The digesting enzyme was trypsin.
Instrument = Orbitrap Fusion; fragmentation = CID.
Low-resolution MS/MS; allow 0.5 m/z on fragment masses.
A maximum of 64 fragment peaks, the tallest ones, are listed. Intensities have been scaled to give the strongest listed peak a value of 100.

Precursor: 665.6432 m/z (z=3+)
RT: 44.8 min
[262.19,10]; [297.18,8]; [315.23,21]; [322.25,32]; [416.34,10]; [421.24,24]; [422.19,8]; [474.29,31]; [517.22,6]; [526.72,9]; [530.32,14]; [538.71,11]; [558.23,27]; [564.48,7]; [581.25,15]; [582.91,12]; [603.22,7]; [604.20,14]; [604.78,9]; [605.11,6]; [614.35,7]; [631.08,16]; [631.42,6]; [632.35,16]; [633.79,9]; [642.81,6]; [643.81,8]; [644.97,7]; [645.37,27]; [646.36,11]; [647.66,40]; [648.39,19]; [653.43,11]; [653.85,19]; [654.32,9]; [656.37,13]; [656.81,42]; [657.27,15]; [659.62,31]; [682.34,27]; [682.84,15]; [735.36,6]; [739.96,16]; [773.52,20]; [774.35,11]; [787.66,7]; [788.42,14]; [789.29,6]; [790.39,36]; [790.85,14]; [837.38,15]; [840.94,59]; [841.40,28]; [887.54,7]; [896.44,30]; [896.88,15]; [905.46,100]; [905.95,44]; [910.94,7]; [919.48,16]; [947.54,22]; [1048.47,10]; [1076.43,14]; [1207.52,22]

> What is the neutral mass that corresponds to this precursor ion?
The m/z less the proton mass (1.00728), all multiplied by 3, is 1993.908 Da.

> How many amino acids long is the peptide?
Residues: 18.

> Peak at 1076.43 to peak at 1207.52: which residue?
Gap 131.09: methionine (M), residue mass 131.04.

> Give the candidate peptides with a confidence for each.
GKETTDGVMESSQSHVFR
Probability: 0.99

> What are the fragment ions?
y2 +FR 322.25
y3 +V 421.24
y4 +H 558.23
y5 +S 645.37
y6 +Q 773.52
y8 +SS 947.54
y8^2 474.29
y9 +E 1076.43
y9^2 538.71
y10 +M 1207.52
y11^2 +V 653.85
y12^2 +G 682.34
y13^2 +D 739.96
y14^2 +T 790.39
y15^2 +T 840.94
y16^2 +E 905.46
b3 +GKE 315.23
b4 +T 416.34
b5 +T 517.22
b6 +D 632.35
b8 +GV 788.42
b9 +M 919.48
b10 +E 1048.47
b16^2 837.38
b17^2 +F 910.94
y16-18^2 896.44
b3-18 297.18
b6-18 614.35
y10^2 or y16^3 604.20
parent-18^3 659.62
y3 M+1 422.19
y5 M+1 646.36
y6 M+1 774.35
b8 M+1 789.29

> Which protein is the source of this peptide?
ornithine carbamoyltransferase (AB1Y20_003734, A0AB34J7E8), residues 302 to 319.

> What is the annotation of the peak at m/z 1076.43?
Peak at m/z 1076.43, assigned y9: the last 9 residues (ESSQSHVFR), charge 1+.